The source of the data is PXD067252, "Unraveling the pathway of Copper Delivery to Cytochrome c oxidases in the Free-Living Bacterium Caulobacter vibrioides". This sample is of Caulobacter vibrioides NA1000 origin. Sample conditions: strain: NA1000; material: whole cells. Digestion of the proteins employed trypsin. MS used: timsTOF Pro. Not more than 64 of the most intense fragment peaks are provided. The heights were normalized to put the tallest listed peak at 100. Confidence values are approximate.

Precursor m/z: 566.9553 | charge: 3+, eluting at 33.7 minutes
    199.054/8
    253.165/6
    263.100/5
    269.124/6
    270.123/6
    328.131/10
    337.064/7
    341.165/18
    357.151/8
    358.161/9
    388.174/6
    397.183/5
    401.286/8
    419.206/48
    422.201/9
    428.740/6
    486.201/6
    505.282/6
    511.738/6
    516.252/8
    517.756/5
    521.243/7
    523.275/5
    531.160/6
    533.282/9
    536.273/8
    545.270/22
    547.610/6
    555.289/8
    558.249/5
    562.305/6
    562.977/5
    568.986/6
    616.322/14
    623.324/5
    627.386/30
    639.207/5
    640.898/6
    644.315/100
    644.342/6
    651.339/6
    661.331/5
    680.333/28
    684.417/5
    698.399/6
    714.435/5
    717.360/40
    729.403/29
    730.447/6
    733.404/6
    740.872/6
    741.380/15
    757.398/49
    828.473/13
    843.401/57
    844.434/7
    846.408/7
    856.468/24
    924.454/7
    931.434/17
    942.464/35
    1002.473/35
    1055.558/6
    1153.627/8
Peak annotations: 680.333: y5, 843.401: y6 +Y, 422.201: y6++, 942.464: y7 +V, 1055.558: y8 +I, 419.206: b3 +RFD, 516.252: b4 +P, 644.315: b5 +Q, 757.398: b6 +I, 856.468: b7 +V, 428.740: b7++, 924.454: y7-H2O, 616.322: a5, 729.403: a6, 828.473: a7
What it could be:
* RFDPQIVYFDKDR | 99%
Molecular formula: C78H115N21O22; Monoisotopic mass: 1697.8526 Da; Error: -5.0 ppm; Bonds covered: 6 of 12; Measured neutral mass: 1697.844 Da; Order taken from the database: R1-D3, F9-R13